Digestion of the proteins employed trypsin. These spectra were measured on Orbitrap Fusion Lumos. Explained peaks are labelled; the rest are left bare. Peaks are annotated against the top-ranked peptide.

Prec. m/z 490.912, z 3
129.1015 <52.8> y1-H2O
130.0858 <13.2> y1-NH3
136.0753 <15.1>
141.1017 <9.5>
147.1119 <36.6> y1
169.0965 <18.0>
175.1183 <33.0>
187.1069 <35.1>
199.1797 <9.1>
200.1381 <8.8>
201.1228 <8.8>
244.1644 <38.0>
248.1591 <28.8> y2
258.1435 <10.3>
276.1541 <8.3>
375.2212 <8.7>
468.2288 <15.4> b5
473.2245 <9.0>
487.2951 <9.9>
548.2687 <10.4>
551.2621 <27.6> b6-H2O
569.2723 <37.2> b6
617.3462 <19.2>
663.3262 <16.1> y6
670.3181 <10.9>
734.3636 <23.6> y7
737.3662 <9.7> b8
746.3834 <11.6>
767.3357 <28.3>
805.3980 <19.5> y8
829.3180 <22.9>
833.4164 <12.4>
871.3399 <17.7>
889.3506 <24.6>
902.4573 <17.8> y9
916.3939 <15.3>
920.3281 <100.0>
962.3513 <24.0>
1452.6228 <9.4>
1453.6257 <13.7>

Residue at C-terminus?
K (lysine).

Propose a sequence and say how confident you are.
1) PPAMATPAAGDKDTK, secure

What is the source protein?
Uncharacterized protein (g.27538, A0A1B6GBY5, Cuerna arida), residues 18 to 32; it is shared, with other genes numbering 2.

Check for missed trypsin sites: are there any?
1, located after K12.

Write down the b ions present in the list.
b5, b6 and b8.

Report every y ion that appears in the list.
y1, y2, y6, y7, y8 and y9.